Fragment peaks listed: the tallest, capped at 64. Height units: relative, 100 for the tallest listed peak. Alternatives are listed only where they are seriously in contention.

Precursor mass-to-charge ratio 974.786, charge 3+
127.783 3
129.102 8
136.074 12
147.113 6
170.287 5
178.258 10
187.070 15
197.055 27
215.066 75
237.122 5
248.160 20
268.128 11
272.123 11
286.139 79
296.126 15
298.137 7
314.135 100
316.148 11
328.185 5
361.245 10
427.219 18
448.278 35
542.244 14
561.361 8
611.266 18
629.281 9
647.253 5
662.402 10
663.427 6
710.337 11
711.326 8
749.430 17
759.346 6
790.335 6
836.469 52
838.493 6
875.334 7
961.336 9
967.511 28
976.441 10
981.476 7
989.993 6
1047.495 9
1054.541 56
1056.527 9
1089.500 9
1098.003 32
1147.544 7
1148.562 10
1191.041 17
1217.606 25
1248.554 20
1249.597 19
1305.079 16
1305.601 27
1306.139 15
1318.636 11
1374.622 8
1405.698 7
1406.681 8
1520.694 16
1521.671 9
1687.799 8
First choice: (ac)-DGVLDSVTDQDSKDSTYSMSSTLSLTK
Conf.: very likely
Modifications: acetylation on the N-terminus | Cleavages seen: 21 of 26
Annotation:
| m/z | ion |
|---|---|
| 129.102 | y1-H2O |
| 136.074 | Imm-Y |
| 147.113 | y1 |
| 187.070 | a2 |
| 197.055 | b2-H2O |
| 215.066 | b2 |
| 248.160 | y2 |
| 286.139 | a3 |
| 296.126 | b3-H2O |
| 298.137 | LDS-H2O internal |
| 314.135 | b3 |
| 316.148 | LDS internal |
| 328.185 | VLD internal |
| 361.245 | y3 |
| 427.219 | b4 |
| 448.278 | y4 |
| 542.244 | b5 |
| 561.361 | y5 |
| 611.266 | b6-H2O |
| 629.281 | b6 |
| 662.402 | y6 |
| 710.337 | b7-H2O |
| 749.430 | y7 |
| 759.346 | b14²⁺ |
| 836.469 | y8 |
| 967.511 | y9 |
| 1047.495 | y19²⁺ |
| 1054.541 | y10 |
| 1089.500 | y20-NH3²⁺ |
| 1098.003 | y20²⁺ |
| 1147.544 | y21²⁺ |
| 1191.041 | y22²⁺ |
| 1217.606 | y11 |
| 1248.554 | y23²⁺ |
| 1318.636 | y12 |
| 1374.622 | y26-NH3²⁺ |
| 1405.698 | y13 |
| 1520.694 | y14 |

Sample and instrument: Conditions of this sample: organism: Saccharomyces cerevisiae. Enzymatic digestion was performed using trypsin. Fragmentation was done with HCD.